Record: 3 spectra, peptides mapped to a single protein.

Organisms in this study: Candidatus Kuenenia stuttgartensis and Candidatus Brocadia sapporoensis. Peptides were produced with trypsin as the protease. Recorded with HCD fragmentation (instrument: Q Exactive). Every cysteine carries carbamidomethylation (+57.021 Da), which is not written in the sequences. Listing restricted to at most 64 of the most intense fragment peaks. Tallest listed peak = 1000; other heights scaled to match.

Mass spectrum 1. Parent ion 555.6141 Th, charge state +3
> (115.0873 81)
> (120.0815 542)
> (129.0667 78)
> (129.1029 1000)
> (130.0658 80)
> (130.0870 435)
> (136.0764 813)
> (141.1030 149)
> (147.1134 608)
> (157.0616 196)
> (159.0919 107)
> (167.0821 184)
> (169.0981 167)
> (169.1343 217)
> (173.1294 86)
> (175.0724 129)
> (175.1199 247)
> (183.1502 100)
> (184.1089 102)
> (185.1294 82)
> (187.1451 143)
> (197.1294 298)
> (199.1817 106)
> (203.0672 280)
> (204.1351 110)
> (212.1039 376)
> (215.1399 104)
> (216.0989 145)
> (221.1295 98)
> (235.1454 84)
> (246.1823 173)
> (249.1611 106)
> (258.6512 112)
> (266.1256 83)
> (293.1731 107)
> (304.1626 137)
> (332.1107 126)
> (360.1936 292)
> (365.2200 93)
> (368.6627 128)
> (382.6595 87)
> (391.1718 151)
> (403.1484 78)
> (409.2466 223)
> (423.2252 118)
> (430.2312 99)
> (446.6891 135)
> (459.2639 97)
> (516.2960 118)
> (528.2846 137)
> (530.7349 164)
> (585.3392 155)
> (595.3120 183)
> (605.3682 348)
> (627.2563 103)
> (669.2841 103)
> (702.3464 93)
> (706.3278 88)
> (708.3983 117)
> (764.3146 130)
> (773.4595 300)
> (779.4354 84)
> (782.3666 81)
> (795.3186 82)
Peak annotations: 129.1029 -> y1-H2O | 130.0870 -> y1-NH3 | 136.0764 -> imm. Y | 147.1134 -> y1 | 159.0919 -> imm. W | 184.1089 -> a2 | 212.1039 -> b2 | 246.1823 -> y2 | 360.1936 -> int PVY | 365.2200 -> int PAPV | 382.6595 -> b6^2 | 409.2466 -> y3 | 446.6891 -> b7^2 | 459.2639 -> int PVYV | 528.2846 -> int PAPVY | 530.7349 -> b9^2 | 605.3682 -> y5 | 627.2563 -> b5 | 764.3146 -> b6 | 773.4595 -> y7
Best candidate: PNWNDHQPAPVYVK
Posterior probability: 99%

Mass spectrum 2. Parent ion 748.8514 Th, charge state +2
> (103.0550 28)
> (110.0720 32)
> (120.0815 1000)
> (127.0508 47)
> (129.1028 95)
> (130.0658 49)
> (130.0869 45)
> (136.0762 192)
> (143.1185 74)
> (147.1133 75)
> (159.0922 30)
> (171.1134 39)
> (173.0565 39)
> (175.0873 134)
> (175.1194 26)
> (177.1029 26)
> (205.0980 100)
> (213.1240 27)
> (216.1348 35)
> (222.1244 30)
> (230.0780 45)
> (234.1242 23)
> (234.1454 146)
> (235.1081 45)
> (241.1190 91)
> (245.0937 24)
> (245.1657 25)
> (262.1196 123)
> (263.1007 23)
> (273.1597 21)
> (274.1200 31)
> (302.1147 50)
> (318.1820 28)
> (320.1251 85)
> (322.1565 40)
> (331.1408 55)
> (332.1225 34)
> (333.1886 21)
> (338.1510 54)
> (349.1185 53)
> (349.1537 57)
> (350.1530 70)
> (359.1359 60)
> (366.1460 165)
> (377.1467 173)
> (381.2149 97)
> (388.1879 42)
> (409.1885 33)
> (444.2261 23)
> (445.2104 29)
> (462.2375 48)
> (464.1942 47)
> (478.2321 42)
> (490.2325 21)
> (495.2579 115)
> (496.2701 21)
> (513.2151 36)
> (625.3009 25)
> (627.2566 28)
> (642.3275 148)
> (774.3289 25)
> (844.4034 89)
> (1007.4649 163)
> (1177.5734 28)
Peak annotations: 120.0815 -> imm. F | 129.1028 -> y1-H2O | 130.0869 -> y1-NH3 | 136.0762 -> imm. Y | 143.1185 -> int GI-CO | 147.1133 -> y1 | 159.0922 -> imm. W | 171.1134 -> int GI | 173.0565 -> b2 | 177.1029 -> int FG-CO | 205.0980 -> int FG | 216.1348 -> y2-H2O | 234.1242 -> int FN-CO | 234.1454 -> y2 | 235.1081 -> int FS | 262.1196 -> int FN | 302.1147 -> b3-H2O | 318.1820 -> int FGI | 320.1251 -> b3 | 322.1565 -> int W[Oxidation]F-CO | 338.1510 -> int YW[Oxidation]-CO | 349.1537 -> a4 | 350.1530 -> int W[Oxidation]F | 359.1359 -> b4-H2O | 366.1460 -> int YW[Oxidation] | 377.1467 -> b4 | 381.2149 -> y3 | 409.1885 -> int FNF | 462.2375 -> a5 | 464.1942 -> int W[Oxidation]FN | 478.2321 -> y4-NH3 | 490.2325 -> b5 | 495.2579 -> y4 | 513.2151 -> int YW[Oxidation]F | 625.3009 -> y5-NH3 | 627.2566 -> int YW[Oxidation]FN | 642.3275 -> y5 | 844.4034 -> y6 | 1007.4649 -> y7 | 1177.5734 -> y9
Best candidate: GDFGIYW[Oxidation]FNFSK
Posterior probability: 90%

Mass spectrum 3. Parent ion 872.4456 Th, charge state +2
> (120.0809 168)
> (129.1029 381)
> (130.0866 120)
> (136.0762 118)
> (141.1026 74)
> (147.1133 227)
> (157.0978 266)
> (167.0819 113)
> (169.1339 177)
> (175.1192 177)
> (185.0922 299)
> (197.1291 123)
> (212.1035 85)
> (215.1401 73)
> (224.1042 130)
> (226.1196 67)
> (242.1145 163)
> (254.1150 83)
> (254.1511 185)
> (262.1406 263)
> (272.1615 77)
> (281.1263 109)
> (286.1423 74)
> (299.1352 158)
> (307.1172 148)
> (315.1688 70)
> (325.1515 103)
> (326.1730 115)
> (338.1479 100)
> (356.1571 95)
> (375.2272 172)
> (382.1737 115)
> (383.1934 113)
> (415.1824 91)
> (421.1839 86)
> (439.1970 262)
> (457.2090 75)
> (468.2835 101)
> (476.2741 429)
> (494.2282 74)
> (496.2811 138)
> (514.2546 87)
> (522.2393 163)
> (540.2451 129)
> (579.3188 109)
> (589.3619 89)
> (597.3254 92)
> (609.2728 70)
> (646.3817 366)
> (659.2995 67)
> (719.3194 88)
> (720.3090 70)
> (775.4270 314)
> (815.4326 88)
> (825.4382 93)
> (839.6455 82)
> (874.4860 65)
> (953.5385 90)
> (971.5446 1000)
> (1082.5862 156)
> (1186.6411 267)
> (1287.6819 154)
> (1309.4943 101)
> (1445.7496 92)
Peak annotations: 129.1029 -> y1-H2O | 130.0866 -> y1-NH3 | 147.1133 -> y1 | 157.0978 -> int PS-CO | 167.0819 -> int PS-H2O | 169.1339 -> int PV-CO | 185.0922 -> int PS | 197.1291 -> int PV | 212.1035 -> b3 | 215.1401 -> int LT | 224.1042 -> int GPS-H2O | 226.1196 -> int QP | 242.1145 -> int GPS | 254.1511 -> int GLT-H2O | 262.1406 -> y2 | 272.1615 -> int GLT | 281.1263 -> b4-H2O | 286.1423 -> int VEG | 299.1352 -> b4 | 326.1730 -> int PVE | 338.1479 -> b5-H2O | 356.1571 -> b5 | 375.2272 -> y3 | 383.1934 -> int PVEG | 439.1970 -> b6-H2O | 457.2090 -> b6 | 476.2741 -> y4 | 496.2811 -> int PVEGL | 540.2451 -> b7-H2O | 589.3619 -> y5 | 597.3254 -> int PVEGLT | 646.3817 -> y6 | 775.4270 -> y7 | 815.4326 -> y16^2 | 874.4860 -> y8 | 953.5385 -> y9-H2O | 971.5446 -> y9 | 1082.5862 -> y10-NH3 | 1186.6411 -> y11 | 1287.6819 -> y12 | 1445.7496 -> y14
Best candidate: GGPSGTTSQPVEGLTLDK
Posterior probability: 99%

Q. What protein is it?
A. Hydrazine synthase subunit alpha (kuste2861, Q1Q0T2, Kuenenia stuttgartiensis).

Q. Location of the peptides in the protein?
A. GDFGIYWFNFSK (383-394), PNWNDHQPAPVYVK (405-418), GGPSGTTSQPVEGLTLDK (650-667).

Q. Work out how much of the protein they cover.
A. 5%, that is 44 of 809 residues.